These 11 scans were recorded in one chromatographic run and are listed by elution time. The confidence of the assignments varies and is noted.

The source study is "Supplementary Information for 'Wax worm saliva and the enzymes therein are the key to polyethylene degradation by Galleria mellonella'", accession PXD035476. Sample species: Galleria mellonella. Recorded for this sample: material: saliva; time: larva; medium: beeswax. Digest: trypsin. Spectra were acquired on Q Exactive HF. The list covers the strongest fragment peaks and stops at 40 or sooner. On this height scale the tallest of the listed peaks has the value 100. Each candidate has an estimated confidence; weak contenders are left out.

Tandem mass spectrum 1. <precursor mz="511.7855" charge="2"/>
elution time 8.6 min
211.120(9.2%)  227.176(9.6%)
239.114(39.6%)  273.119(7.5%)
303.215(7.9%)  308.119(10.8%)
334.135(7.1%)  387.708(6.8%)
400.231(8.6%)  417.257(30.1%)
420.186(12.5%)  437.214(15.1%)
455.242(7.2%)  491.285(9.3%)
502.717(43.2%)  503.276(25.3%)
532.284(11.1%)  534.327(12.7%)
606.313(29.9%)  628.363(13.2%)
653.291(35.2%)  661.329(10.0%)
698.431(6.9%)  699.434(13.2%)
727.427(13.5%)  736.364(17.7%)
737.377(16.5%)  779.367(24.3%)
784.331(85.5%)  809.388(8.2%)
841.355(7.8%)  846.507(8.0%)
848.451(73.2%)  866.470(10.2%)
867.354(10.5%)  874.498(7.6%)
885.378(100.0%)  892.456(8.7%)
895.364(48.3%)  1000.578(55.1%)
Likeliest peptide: LLLEDNKR + a sodium ion in place of a proton (+21.982 Da) (site open)
Estimated confidence: 90%
Could also be: none
Matched peaks:
227.176: b2
303.215: y2
400.231: y3-NH3
417.257: y3
455.242: y7++
491.285: b4
503.276: precursor-NH3++
532.284: y4
606.313: b5
779.367: y6-NH3
848.451: b7
892.456: y7-NH3

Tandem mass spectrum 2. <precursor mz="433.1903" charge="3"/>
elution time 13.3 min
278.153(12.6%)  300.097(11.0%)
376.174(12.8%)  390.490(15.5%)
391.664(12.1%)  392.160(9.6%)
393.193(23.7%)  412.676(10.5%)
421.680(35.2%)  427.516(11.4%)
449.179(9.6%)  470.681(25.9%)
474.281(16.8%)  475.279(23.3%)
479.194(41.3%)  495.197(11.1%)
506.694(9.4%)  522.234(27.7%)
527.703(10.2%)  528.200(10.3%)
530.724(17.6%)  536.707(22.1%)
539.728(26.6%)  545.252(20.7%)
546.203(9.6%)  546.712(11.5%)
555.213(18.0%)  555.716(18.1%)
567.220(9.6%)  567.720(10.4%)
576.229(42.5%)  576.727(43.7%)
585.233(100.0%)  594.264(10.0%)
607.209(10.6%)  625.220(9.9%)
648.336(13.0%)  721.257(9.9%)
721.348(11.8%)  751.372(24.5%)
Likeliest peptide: no reliable match

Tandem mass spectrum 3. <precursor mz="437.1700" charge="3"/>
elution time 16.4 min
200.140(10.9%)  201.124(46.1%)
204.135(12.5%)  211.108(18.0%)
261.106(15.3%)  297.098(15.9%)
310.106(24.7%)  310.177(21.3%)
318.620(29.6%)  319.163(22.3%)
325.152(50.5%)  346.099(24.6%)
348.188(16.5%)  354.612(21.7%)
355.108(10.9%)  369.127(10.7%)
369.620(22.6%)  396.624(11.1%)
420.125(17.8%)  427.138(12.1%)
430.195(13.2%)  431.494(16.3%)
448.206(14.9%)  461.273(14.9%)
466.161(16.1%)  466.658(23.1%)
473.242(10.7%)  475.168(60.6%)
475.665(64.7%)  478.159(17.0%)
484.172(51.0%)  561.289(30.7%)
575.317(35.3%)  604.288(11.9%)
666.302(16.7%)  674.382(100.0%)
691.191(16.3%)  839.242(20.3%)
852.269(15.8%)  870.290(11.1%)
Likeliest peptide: QVDPDDEYYK with a calcium ion in place of two protons (+37.947 Da) (unlocalised)
Estimated confidence: 40%
Could also be: something else (confidence 60%)
Matched peaks:
200.140: a2
211.108: b2-NH3
310.177: y2
325.152: b3-H2O
427.138: y6-NH3++
431.494: precursor-NH3+++
473.242: y3
475.168: y7-H2O++
475.665: y7-NH3++
484.172: y7++
691.191: b6-NH3
852.269: y6-H2O
870.290: y6

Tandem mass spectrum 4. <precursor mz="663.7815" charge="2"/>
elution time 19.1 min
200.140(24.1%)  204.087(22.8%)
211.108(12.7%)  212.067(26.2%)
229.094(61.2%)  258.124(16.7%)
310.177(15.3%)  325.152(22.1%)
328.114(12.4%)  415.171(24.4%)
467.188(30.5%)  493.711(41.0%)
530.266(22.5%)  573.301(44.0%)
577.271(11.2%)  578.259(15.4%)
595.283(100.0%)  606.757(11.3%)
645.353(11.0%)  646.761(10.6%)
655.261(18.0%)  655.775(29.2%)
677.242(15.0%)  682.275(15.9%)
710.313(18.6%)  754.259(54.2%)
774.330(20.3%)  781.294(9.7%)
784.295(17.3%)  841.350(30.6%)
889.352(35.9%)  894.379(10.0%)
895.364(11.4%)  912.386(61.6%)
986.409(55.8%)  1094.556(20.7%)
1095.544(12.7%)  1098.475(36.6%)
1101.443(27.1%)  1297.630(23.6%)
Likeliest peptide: NNWAMDPSGGQK, carrying a sodium ion in place of a proton (+21.982 Da) at an undetermined site
Estimated confidence: 90%
Could also be: none
Matched peaks:
212.067: b2-NH3
229.094: b2
415.171: b3
573.301: y6
606.757: y11++
655.261: precursor-NH3++
710.313: y7
754.259: b6
841.350: y8
894.379: y9-H2O
895.364: y9-NH3
912.386: y9
1098.475: y10

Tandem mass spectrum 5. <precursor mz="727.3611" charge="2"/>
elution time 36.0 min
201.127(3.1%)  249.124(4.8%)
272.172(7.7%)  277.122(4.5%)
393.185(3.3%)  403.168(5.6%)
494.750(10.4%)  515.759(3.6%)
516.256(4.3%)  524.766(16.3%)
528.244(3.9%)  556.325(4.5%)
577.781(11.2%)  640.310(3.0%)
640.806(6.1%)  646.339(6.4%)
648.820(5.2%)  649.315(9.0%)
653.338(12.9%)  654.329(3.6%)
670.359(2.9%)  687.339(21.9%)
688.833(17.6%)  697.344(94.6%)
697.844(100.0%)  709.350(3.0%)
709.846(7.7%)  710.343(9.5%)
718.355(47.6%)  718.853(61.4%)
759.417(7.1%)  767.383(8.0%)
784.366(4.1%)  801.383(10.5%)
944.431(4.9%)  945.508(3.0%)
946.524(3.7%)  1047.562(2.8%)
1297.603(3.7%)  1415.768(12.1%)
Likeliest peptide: IYELLNNGQVPR with a calcium ion in place of two protons (+37.947 Da); the site is not settled
Estimated confidence: 30%
Could also be: something else (confidence 70%)
Matched peaks:
272.172: y2
556.325: y5
653.338: y6-NH3
670.359: y6
718.355: precursor-H2O++
718.853: precursor-NH3++
767.383: y7-NH3
784.366: b6

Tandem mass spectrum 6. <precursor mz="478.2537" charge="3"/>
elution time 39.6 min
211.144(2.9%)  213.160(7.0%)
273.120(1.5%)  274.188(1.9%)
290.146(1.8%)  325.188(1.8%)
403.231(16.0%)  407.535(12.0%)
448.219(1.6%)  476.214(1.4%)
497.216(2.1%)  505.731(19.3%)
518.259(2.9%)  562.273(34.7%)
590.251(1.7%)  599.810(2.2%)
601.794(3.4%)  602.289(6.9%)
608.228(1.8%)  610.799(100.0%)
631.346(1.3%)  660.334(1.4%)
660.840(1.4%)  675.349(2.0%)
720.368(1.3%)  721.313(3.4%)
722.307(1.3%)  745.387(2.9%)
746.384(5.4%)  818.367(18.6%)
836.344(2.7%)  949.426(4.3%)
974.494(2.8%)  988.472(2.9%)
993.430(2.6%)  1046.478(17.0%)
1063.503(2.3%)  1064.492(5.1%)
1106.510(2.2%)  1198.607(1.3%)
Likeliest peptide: LVPLNENLDIDR with a sodium ion in place of a proton (+21.982 Da); the site is not settled
Estimated confidence: 90%
Could also be: none
Matched peaks:
211.144: int. PL
213.160: b2
273.120: y2-NH3
290.146: y2
325.188: int. PLN
403.231: y3
407.535: y10+++
476.214: int. PLNE[+21.9819]
497.216: y8-NH3++
505.731: y8++
518.259: y4
562.273: y9++
601.794: y10-H2O++
602.289: y10-NH3++
610.799: y10++
631.346: y5
660.334: y11++
660.840: y11++ isotope
745.387: y6
993.430: y8-NH3
1106.510: y9-NH3

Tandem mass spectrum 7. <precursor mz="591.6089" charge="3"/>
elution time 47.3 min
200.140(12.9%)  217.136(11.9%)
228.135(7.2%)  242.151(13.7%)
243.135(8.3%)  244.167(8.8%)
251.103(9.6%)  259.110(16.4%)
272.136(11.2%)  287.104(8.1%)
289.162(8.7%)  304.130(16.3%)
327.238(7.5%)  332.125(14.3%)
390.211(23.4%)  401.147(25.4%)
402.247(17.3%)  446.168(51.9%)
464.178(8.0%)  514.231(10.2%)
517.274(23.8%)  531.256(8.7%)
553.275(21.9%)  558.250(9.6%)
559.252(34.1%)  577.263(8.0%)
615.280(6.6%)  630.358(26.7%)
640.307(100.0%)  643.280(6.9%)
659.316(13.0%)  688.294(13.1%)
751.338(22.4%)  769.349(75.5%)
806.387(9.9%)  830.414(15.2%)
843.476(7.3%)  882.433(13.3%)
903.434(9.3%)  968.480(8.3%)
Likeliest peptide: E[+57.0215]YNIEANIESYTNR
Estimated confidence: 45%
Could also be: [+57.0215]-EYNIEANIESYTNR (confidence 25%); something else (confidence 30%)
Matched peaks for the leading candidate:
200.140: int. NI-CO
228.135: int. NI
243.135: int. IE
251.103: int. SY
272.136: y2-NH3
289.162: y2
332.125: b2-H2O
390.211: y3
446.168: b3-H2O
464.178: b3
553.275: y4
559.252: b4-H2O
577.263: b4
640.307: y5
688.294: b5-H2O
751.338: y6-H2O
769.349: y6
882.433: y7

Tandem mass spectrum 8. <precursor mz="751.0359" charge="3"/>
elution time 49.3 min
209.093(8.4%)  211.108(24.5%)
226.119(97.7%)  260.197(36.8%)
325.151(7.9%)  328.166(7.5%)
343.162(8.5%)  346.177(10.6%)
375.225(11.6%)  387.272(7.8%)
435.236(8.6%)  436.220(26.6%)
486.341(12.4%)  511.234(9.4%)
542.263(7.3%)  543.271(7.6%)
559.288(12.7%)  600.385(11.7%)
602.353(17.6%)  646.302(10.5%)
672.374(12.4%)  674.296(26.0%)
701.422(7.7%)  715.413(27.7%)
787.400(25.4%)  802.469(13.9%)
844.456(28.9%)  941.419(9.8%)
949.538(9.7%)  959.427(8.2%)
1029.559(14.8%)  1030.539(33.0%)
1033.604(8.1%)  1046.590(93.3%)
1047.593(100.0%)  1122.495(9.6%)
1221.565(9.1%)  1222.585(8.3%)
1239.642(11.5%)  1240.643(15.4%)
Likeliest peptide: MLEHYPSTYVWEN[+0.9840]NVVIR
Estimated confidence: 90%
Could also be: MLEHYPSTYVWENN[+0.9840]VVIR (confidence 10%)
Matched peaks for the leading candidate:
346.177: a3
387.272: y3
486.341: y4
511.234: b4
600.385: y5
646.302: a5
674.296: b5
715.413: y6
844.456: y7
941.419: b8-H2O
959.427: b8
1030.539: y8
1122.495: b9
1221.565: b10

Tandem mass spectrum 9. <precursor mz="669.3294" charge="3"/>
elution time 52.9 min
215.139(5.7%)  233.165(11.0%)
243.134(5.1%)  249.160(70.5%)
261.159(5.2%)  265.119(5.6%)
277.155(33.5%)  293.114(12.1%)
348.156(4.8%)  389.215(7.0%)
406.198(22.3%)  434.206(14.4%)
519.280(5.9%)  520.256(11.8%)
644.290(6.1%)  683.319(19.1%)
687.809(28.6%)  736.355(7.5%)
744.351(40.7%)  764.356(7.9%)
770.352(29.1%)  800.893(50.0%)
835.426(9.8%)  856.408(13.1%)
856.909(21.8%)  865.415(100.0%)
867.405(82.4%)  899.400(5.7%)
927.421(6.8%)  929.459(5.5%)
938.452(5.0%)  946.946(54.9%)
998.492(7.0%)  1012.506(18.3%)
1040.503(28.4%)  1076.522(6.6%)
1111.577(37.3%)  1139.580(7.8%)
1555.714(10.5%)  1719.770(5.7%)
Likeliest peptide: no peptide assigned

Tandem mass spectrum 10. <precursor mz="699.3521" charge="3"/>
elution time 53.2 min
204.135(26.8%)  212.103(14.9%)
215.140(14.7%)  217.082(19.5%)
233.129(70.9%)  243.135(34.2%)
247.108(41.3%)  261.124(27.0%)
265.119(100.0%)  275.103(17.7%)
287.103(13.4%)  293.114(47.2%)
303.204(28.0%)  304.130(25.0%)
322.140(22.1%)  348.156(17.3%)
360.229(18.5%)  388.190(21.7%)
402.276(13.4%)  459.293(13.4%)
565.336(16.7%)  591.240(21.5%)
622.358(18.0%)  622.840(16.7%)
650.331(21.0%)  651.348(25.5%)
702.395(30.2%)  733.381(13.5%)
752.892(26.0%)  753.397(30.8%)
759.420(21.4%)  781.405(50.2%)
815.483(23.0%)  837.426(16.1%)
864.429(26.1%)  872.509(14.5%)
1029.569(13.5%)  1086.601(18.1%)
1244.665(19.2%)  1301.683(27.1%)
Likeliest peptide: no peptide assigned

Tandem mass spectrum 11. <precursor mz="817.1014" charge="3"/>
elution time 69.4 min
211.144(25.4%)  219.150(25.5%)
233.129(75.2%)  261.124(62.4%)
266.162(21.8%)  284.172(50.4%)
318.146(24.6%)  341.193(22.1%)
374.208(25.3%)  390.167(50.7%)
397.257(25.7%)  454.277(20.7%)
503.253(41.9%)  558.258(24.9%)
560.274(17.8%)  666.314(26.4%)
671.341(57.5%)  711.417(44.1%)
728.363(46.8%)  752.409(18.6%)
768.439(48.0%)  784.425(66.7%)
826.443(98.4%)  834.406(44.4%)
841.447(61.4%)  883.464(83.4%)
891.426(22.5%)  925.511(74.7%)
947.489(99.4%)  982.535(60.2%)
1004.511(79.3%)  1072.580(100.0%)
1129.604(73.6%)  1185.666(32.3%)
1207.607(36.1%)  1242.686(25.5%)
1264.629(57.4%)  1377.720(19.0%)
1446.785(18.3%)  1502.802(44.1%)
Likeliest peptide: IPAPYEIYPYLFVD[+57.0215]SNILHK
Estimated confidence: 55%
Could also be: IPAPYEIYPYLFVDSNILH[+57.0215]K (confidence 5%); something else (confidence 40%)
Matched peaks for the leading candidate:
211.144: b2
266.162: y2-H2O
284.172: y2
374.208: int. IYP
390.167: int. PYE
397.257: y3
503.253: int. PYEI
558.258: int. PAPYE
666.314: int. PYEIY
671.341: b6
711.417: y6
784.425: b7
883.464: y7
947.489: b8
982.535: y8
1129.604: y9
1207.607: b10
1242.686: y10
1502.802: y12